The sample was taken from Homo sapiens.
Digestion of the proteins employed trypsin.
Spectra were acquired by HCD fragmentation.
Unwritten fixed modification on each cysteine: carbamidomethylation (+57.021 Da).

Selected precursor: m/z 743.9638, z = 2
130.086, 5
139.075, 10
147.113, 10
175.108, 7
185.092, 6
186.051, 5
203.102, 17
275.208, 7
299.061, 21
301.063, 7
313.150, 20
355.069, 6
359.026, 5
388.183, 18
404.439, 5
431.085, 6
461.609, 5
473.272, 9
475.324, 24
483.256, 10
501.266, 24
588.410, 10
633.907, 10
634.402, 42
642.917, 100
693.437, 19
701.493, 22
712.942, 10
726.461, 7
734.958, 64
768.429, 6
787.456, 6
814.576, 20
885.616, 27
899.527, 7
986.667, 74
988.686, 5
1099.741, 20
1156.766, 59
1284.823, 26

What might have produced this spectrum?
TTQGLTALLLSLKK (0.99)

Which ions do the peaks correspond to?
| m/z | ion |
|---|---|
| 147.11 | y1 |
| 275.21 | y2 |
| 475.32 | y4 |
| 588.41 | y5 |
| 701.49 | y6 |
| 814.58 | y7 |
| 885.62 | y8 |
| 986.67 | y9 |
| 1099.74 | y10 |
| 1156.77 | y11 |
| 1284.82 | y12 |
| 642.92 | y12^2 |
| 693.44 | y13^2 |
| 203.10 | b2 |
| 388.18 | b4 |
| 501.27 | b5 |
| 899.53 | b9 |
| 130.09 | y1-NH3 |
| 633.91 | y12-H2O^2 |
| 634.40 | y12-NH3^2 |
| 185.09 | b2-H2O |
| 313.15 | b3-H2O |
| 483.26 | b5-H2O |
| 768.43 | b8-H2O |
| 175.11 | a2 |
| 473.27 | a5 |
| 734.96 | precursor-H2O^2 |